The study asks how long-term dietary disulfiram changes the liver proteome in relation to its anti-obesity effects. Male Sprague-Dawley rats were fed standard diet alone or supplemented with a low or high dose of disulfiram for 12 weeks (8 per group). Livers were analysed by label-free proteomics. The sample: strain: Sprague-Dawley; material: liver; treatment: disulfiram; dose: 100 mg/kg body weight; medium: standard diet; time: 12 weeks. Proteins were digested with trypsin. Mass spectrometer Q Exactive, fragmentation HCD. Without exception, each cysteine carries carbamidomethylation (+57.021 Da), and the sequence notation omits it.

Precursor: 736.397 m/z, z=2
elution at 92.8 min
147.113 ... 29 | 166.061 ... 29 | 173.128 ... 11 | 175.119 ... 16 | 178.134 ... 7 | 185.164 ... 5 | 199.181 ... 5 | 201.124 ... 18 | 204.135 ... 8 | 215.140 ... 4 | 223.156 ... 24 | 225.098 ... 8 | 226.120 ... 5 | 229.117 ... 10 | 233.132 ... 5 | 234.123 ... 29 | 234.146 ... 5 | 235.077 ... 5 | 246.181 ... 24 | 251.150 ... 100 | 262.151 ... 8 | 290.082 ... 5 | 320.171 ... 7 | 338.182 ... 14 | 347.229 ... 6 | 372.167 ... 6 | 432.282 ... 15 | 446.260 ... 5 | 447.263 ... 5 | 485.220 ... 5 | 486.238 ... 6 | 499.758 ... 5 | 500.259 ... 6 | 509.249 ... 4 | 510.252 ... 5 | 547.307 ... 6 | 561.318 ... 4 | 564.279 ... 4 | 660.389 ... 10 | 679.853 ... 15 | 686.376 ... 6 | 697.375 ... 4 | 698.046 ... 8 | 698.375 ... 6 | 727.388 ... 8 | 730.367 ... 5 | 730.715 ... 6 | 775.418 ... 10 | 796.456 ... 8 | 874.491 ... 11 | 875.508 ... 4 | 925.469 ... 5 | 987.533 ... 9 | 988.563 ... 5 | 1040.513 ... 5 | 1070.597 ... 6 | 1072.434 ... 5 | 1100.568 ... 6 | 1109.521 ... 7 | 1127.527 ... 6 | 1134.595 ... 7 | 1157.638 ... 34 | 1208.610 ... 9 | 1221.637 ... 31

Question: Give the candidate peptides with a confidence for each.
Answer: LHSM[Oxidation]IVDLDSVVK 99%

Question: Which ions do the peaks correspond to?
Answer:
147.11: y1
201.12: int. DL-CO
223.16: a2
225.10: int. HS
229.12: int. DL
235.08: int. SM[Oxidation]
246.18: y2
251.15: b2
320.17: b3-H2O
338.18: b3
432.28: y4
485.22: b4
547.31: y5
564.28: b10(2+)
660.39: y6
679.85: y12(2+)
697.38: b6
727.39: prec-H2O(2+)
775.42: y7
874.49: y8
925.47: b8
1040.51: b9
1109.52: b10-H2O
1127.53: b10
1134.60: y10
1157.64: y11-CH4SO
1208.61: b11-H2O
1221.64: y11

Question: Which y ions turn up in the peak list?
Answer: y1, y2, y4, y5, y6, y7, y8, y10, y11 and y12.

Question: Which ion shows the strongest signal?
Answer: Identity of m/z 251.150: b2 - the first 2 residues (LH), charge 1+.

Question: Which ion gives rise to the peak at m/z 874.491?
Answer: The peak at m/z 874.491 comes from y8, that is, the last 8 residues (VDLDSVVK), charge 1+.

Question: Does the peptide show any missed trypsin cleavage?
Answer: Zero missed sites.